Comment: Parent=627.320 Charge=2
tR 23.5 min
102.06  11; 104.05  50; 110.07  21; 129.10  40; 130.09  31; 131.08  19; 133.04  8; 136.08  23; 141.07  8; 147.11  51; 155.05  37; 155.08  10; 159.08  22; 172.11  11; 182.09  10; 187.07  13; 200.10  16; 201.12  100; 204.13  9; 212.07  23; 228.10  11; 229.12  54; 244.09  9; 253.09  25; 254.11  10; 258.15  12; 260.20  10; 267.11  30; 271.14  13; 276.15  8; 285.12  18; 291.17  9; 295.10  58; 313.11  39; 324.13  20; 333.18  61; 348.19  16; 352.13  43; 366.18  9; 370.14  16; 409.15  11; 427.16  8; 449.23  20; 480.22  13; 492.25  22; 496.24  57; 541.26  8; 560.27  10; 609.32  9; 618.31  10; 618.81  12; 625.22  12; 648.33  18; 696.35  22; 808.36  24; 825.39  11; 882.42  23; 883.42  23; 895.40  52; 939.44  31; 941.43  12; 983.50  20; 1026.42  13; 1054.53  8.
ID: QAAPEC[Carbamidomethyl]HSLLK - tentative
Neutral mass: 1252.625 Da
Fragment ions: immonium E = 102.06, immonium H = 110.07, y1-H2O = 129.10, y1-NH3 = 130.09, immonium C(cam) = 133.04, y1 = 147.11, a2 = 172.11, b2-H2O = 182.09, b2 = 200.10, b3-NH3 = 254.11, y2 = 260.20, b3 = 271.14, y8++ = 492.25, prec-H2O++ = 618.31, prec-NH3++ = 618.81, y8 = 983.50

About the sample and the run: enzyme=trypsin. Fragmented by HCD.